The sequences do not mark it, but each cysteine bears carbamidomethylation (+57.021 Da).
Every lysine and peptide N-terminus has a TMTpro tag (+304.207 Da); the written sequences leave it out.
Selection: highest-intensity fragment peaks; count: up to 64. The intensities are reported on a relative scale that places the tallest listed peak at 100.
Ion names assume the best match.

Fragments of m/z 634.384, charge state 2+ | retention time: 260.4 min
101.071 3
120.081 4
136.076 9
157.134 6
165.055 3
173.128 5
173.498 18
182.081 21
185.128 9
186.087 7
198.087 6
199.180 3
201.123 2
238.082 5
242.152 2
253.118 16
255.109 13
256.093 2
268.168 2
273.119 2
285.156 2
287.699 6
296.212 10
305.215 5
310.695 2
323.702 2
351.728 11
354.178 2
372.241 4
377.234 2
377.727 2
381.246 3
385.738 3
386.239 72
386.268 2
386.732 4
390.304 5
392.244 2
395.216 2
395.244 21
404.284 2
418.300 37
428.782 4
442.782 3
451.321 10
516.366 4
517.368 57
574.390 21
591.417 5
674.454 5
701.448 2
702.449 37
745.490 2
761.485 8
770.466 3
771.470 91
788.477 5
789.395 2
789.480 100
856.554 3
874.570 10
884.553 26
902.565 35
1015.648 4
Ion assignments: y1 (182.081), y2 (253.118), b1 (418.300), b2 (517.368), b3 (574.390), b4 (702.449), b5 (789.480), b6 (902.565), b7 (1015.648), b5-H2O (771.470), b6-H2O (884.553), a1 (390.304), a4 (674.454), a5 (761.485), a6 (874.570), int. IA-CO (157.134), int. SI-CO (173.128), int. IA (185.128), int. GQ (186.087), int. SI (201.123), int. GQS-H2O (255.109), int. GQS (273.119), int. VGQ (285.156), Imm-Q (101.071), Imm-Y (136.076), tag ion (305.215)
Best candidate: LVGQSIIAY
Estimated confidence: confident
Modifications: only the fixed ones | Monoisotopic mass: 1266.7508 Da | Bonds covered: 8 of 8 | Organism: Mus musculus | Precursor neutral mass: 1266.753 Da | Specificity: one end was not made by the enzyme | Order not shown by the fragments: none

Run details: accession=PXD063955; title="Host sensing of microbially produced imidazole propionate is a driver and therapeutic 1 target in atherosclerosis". Sample source (organism): Mus musculus. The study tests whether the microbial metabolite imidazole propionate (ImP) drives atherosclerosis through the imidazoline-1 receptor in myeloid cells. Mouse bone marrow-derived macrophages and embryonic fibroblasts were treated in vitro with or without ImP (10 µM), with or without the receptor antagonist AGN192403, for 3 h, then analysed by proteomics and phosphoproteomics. The protease used was trypsin. For these measurements the instrument was Orbitrap Fusion and fragmentation was done by HCD.